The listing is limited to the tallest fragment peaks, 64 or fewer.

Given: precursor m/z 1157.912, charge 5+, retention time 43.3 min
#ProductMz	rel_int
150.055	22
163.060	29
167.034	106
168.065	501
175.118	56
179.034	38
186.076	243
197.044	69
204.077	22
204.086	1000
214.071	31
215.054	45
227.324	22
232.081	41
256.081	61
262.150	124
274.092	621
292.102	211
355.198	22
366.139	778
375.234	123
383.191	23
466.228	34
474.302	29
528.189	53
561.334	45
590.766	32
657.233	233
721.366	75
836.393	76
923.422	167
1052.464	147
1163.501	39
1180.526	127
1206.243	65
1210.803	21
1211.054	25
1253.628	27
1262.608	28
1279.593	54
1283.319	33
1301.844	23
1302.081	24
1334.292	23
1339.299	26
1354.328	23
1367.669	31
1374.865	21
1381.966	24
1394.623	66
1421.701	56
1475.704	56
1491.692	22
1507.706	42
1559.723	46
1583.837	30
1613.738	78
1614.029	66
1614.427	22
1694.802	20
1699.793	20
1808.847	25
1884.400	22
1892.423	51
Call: IADAHLDRVEN[Glycan:HexNAc4Hex5NeuAc2]TTVYYLVLDVQESDC[Carbamidomethyl]SVLSR
Confidence: probable
PTMs: an N-glycan of composition HexNAc4Hex5NeuAc2 on N11 and carbamidomethylation on C26
Elemental formula: C238H382N48O115S
Calculated mass: 5784.5240 Da
Backbone bonds with an ion: 13 of 30
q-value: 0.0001
Precursor neutral mass: 5784.524 Da
Fragment assignments: y1 (175.118) | y2 (262.150) | y3 (375.234) | y4 (474.302) | y5 (561.334) | y6 (721.366) | y7 (836.393) | y8 (923.422) | y9 (1052.464) | y10 (1180.526) | y10^2 (590.766) | y11 (1279.593) | y12 (1394.623) | y13 (1507.706) | y10-17 (1163.501) | b25-18^2 (1421.701) | oxonium HexNAc-2H2O (168.065) | oxonium HexNAc-H2O (186.076) | oxonium HexNAc (204.086) | oxonium NeuAc-H2O (274.092) | oxonium NeuAc (292.102) | oxonium HexHexNAc (366.139) | oxonium Hex2HexNAc (528.189) | oxonium HexHexNAcNeuAc (657.233) | Y5^3 (1491.692) | Y1^2 (1892.423)

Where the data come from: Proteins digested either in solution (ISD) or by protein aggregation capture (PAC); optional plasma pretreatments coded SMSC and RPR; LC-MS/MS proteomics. Sample conditions: material: plasma. Enzyme used for proteolysis: trypsin. Note that fragmentation was by HCD.